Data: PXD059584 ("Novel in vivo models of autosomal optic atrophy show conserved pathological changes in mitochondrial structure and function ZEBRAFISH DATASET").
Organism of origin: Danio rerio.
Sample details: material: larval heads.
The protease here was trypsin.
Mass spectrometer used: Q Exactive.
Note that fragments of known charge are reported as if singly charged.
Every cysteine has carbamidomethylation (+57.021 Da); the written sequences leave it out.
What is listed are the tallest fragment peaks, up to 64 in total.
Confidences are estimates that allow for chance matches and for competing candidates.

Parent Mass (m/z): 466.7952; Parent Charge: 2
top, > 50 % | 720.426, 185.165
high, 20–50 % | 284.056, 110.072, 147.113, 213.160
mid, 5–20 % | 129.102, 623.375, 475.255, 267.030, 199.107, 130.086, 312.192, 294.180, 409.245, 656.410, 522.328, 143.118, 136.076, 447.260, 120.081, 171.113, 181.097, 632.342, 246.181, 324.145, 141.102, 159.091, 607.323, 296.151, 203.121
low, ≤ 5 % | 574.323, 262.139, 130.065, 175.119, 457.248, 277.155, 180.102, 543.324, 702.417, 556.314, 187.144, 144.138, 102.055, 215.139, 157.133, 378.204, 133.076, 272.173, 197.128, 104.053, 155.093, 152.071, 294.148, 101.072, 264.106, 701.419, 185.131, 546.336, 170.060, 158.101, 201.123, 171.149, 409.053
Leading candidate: IVPTIYVK (prob. 99%)
Mods: none | Chemical formula: C46H77N9O11 | Calculated mass: 931.5743 Da | Intensity explained: 62% | Bond coverage: 6 of 7 | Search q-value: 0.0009
What each peak is:
129.10,y1-18
130.09,y1-17
136.08,imm Y
147.11,y1
171.11,internal PT-28
181.10,internal PT-18
185.17,a2
187.14,internal TI-28
197.13,internal VP
199.11,internal PT
213.16,b2
215.14,internal TI
246.18,y2
277.16,internal IY
312.19,y5^2+
378.20,internal TIY
409.25,y3
475.26,internal PTIY
522.33,y4
574.32,internal PTIYV
623.38,y5
702.42,y6-18
720.43,y6